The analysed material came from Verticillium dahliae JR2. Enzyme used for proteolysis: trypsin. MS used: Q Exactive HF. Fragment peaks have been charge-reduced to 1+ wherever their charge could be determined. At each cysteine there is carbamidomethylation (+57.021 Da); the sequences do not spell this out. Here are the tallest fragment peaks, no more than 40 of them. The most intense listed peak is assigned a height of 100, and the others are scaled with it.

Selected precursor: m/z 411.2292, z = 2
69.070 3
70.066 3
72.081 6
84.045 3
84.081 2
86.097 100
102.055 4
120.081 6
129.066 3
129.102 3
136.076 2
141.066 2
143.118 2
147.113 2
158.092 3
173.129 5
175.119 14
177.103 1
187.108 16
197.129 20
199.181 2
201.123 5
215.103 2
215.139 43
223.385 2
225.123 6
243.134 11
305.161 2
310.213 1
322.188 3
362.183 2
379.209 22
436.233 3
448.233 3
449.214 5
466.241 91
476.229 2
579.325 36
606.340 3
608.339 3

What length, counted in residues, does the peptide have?
7 residues.

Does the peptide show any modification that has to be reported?
No, there is none to report.

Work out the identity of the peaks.
175.119 [y1 +R], 322.188 [y2 +F], 379.209 [y3 +G], 466.241 [y4 +S], 579.325 [y5 +I], 243.134 [b2 +EL], 158.092 [y1-NH3], 305.161 [y2-NH3], 362.183 [y3-NH3], 448.233 [y4-H2O], 449.214 [y4-NH3], 225.123 [b2-H2O], 102.055 [a1], 215.139 [a2], 173.129 [internal IS-CO], 201.123 [internal IS], 84.045 [Imm-E-H2O], 86.097 [Imm-L/I], 120.081 [Imm-F]

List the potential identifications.
1) ELISGFR (almost certain, 99%)

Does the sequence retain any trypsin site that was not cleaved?
Count: 0.

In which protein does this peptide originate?
Large ribosomal subunit protein uL4 C-terminal domain-containing protein (BJF96_g1347, A0AA44WRC8), residues 1140 to 1146 (not unique: other genes encoding it, 1).